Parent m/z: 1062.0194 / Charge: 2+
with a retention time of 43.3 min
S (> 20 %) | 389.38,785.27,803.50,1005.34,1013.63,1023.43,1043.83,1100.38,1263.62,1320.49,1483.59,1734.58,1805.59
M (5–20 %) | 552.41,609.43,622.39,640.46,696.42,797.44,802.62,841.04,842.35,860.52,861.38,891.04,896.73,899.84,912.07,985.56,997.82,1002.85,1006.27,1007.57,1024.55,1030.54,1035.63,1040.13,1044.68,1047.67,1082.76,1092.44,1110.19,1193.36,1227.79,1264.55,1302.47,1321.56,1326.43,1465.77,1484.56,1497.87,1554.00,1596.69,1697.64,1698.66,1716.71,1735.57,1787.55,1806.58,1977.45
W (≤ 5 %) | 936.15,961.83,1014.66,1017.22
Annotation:
389.38,y4
552.41,y5 +Y
609.43,y6 +G
696.42,y7 +S
797.44,y8 +T
912.07,y9 +D
1013.63,y10 +T
1100.38,y11 +S
1263.62,y12 +Y
1320.49,y13 +G
1483.59,y14 +Y
1596.69,y15 +I
1697.64,y16 +T
640.46,b6
803.50,b7 +Y
860.52,b8 +G
1023.43,b9 +Y
1326.43,b12 +STD
1734.58,b16
1805.59,b17 +A
1302.47,y13-H2O
622.39,b6-H2O
785.27,b7-H2O
842.35,b8-H2O
1092.44,b10-H2O
1193.36,b11-H2O
1716.71,b16-H2O
1005.34,y19²⁺ or b9-H2O
1014.66,y10 M+1
1024.55,b9 M+1
1264.55,y12 M+1
1321.56,y13 M+1
1484.56,y14 M+1
1698.66,y16 M+1
1735.57,b16 M+1
1806.58,b17 M+1
Hits:
1. IAQLTIYGYSTDTSGYAGNK (prob. 99%)
Modified residues: none
Molecular formula: C94H143N23O33
Monoisotopic mass: 2122.0219 Da
Intensity explained: 77%
Bond coverage: 14 of 19
Order not fixed by the main ion series: I1-L4, G18-K20

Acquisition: This one is from Verticillium longisporum. Sample conditions: strain: Vl43; material: culture supernatant (exoproteome); medium: simulated xylem medium; time: 4 days in test medium after 4 days pre-culture. Peptides were generated by digestion with trypsin. Instrument: LTQ Orbitrap Velos, CID. Fragment masses are of low resolution, good to about 0.5 m/z.